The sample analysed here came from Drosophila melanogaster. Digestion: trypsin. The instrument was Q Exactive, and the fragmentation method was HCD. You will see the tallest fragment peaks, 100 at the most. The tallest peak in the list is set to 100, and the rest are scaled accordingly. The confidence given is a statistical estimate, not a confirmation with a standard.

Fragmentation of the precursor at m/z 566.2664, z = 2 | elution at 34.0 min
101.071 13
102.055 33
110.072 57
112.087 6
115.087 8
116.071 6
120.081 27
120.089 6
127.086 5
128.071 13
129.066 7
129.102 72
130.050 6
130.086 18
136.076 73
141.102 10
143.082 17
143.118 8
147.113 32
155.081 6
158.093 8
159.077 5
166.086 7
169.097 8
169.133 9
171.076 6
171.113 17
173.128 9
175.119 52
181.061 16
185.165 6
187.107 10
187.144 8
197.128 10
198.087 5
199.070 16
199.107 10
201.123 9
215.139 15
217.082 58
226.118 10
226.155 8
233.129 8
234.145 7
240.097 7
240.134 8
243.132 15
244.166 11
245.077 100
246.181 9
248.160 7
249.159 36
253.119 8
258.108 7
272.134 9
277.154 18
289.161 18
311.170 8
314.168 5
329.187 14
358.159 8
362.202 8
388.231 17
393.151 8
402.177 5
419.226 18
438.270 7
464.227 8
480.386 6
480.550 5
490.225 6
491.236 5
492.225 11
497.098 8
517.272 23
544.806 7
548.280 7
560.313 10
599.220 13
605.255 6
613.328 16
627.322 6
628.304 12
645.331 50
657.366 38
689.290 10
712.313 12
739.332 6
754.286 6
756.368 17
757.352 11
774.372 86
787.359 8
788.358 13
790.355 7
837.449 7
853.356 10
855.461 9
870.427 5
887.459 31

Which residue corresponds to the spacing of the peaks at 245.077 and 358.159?
The distance between the peaks is 113.082, which fits the residue mass of leucine or isoleucine (L/I), 113.084.

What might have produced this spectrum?
DEIEQEVNR
How sure: confident

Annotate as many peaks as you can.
[(245.077, "b2"), (774.372, "y6"), (217.082, "a2"), (175.119, "y1"), (645.331, "y5"), (102.055, "imm E"), (887.459, "y7"), (517.272, "y4"), (289.161, "y2"), (388.231, "y3"), (756.368, "y6-H2O"), (101.071, "imm Q"), (628.304, "y5-NH3"), (757.352, "y6-NH3"), (272.134, "y2-NH3"), (358.159, "b3"), (158.093, "y1-NH3"), (112.087, "imm R-NH3"), (627.322, "y5-H2O"), (870.427, "y7-NH3")]

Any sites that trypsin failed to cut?
No missed sites.

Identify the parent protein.
Arginine and glutamate-rich protein 1 (Arglu1, Q9VL63), residues 167 to 175; number of other genes with the same peptide: 1.

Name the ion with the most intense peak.
What appears at m/z 245.077 is b2, namely the first 2 residues (DE), charge 1+.

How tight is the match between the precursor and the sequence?
Theory gives m/z 566.2675; the error is then -1.9 ppm.